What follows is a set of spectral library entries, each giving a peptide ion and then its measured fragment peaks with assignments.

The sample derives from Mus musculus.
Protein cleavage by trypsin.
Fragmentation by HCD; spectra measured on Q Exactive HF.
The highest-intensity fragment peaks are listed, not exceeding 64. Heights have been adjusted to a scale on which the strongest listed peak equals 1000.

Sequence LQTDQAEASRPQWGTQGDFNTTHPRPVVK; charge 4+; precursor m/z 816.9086
101.072 (105) = imm(Q),
110.072 (183) = imm(H),
131.118 (573),
147.112 (160) = y_1,
208.097 (90),
209.103 (207),
216.940 (368),
216.966 (200),
225.123 (332) = b_2-NH3,
242.150 (1000) = b_2,
244.094 (99) = int(DQ),
252.136 (94),
301.337 (156),
342.131 (129),
343.200 (115) = b_3,
345.143 (172) = int(QTD),
413.170 (113),
442.305 (123) = y_4,
470.263 (97),
648.363 (217) = y_11++,
695.454 (558) = y_6,
717.378 (158),
752.370 (90),
772.393 (154),
772.596 (118),
784.140 (135),
784.385 (170),
799.402 (95),
803.410 (101) = y_21+++,
803.777 (144),
804.102 (142),
808.154 (131),
808.400 (277),
808.650 (171),
812.406 (152) = p-H2O++++,
812.656 (232) = p-NH3++++,
812.910 (277) = p-NH3++++ iso1,
827.091 (278) = y_22+++,
832.515 (170) = y_7,
851.453 (162),
859.393 (106),
870.110 (314) = y_23+++,
877.457 (102) = y_16++,
888.110 (150),
893.783 (376) = y_24+++,
926.463 (121),
929.531 (220),
930.796 (170),
931.453 (188),
936.477 (236) = y_25+++,
948.507 (110),
960.139 (94),
970.487 (116) = y_17++,
974.168 (163),
974.815 (368) = y_26+++,
1002.821 (320),
1008.500 (822) = y_27+++,
1019.510 (212),
1083.548 (109),
1090.596 (117),
1091.581 (99),
1282.655 (119),
1304.655 (95) = y_23++,
1520.778 (91)
Probability: 0.99

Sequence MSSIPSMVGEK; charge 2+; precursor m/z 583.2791
104.053 (247) = imm(M),
110.072 (103),
120.081 (359),
129.102 (115) = y_1-H2O,
130.086 (79) = y_1-NH3,
133.061 (78),
136.076 (68),
143.118 (39),
146.063 (108),
147.113 (115) = y_1,
155.118 (71),
171.113 (94),
173.128 (162) = int(SI-CO),
177.103 (46),
191.085 (178) = a_2,
197.129 (35),
201.069 (52) = b_2-H2O,
201.124 (50) = int(SI),
205.097 (34),
216.887 (106),
216.913 (45),
219.080 (160) = b_2,
244.093 (32),
249.122 (64),
258.145 (38) = y_2-H2O,
260.195 (42),
265.119 (48),
270.090 (123),
277.118 (85),
288.101 (471) = b_3-H2O,
298.121 (39) = int(PSM-H2O),
306.111 (128) = b_3,
312.155 (41),
316.132 (91) = int(PSM),
318.181 (34),
333.176 (125) = y_3,
334.140 (53),
373.191 (70),
374.188 (147) = y_7++,
387.204 (41),
389.214 (71),
391.199 (83),
401.184 (44) = b_4-H2O,
415.200 (68) = int(PSMV),
432.245 (103) = y_4,
447.224 (37),
518.257 (39),
563.284 (57) = y_5,
601.262 (67) = int(PSMVGE),
605.288 (212),
630.382 (41),
650.316 (70) = y_6,
686.352 (33),
710.904 (33),
718.372 (188),
729.360 (53) = y_7-H2O,
747.369 (1000) = y_7,
829.408 (33),
847.414 (100),
860.452 (52) = y_8,
947.485 (132) = y_9,
994.477 (34),
1034.513 (130) = y_10,
1051.504 (151)
Probability: 0.90